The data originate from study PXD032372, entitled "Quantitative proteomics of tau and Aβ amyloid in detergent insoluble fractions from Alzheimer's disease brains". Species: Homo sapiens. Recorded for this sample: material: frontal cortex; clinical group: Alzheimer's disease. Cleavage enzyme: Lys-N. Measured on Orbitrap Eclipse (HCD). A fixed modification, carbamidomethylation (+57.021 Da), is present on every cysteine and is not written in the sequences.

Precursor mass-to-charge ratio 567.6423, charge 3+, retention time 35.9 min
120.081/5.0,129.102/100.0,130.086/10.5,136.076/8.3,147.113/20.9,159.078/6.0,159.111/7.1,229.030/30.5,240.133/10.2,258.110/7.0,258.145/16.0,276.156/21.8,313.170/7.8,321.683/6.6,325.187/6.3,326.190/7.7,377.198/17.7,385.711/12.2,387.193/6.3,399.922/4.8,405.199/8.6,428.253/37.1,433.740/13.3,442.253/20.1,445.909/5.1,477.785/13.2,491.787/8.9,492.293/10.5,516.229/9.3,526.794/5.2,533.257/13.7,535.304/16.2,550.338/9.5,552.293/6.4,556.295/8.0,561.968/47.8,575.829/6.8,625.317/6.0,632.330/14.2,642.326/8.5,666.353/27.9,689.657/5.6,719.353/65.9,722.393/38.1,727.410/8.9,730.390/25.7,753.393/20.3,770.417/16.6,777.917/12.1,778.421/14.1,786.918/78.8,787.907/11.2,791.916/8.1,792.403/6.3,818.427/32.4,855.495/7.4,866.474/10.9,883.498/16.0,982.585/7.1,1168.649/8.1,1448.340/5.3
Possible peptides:
1) KELRDQIVSVQEEK (prob. 0.99)
PTMs: none
Formula: C72H125N21O26
Calculated mass: 1699.9105 Da
Mass error: -3.2 ppm
Matched intensity: 75%
Bonds covered: 11 of 13
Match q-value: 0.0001
Neutral mass: 1699.905 Da
Residues whose order the peaks leave open: L3-D5
Peak assignments:
y1 147.113
y2 276.156
y3 405.199
y4 533.257
y5 632.330
y6 719.353
y7 818.427
y12++ 722.393
y13++ 786.918
b2 258.145
b5++ 321.683
b6 770.417
b6++ 385.711
b7 883.498
b7++ 442.253
b8++ 491.787
b9++ 535.304
b13++ 777.917
y1-H2O 129.102
y1-NH3 130.086
y3-H2O 387.193
y4-NH3 516.229
b2-H2O 240.133
b5-NH3++ 313.170
b6-NH3 753.393
b6-NH3++ 377.198
b7-NH3 866.474
b7-NH3++ 433.740
b9-NH3++ 526.794
b10-H2O++ 575.829
p-NH3+++ 561.968
int(QE) 258.110
int(QIVS) 428.253
b8++ isotope 492.293
b13++ isotope 778.421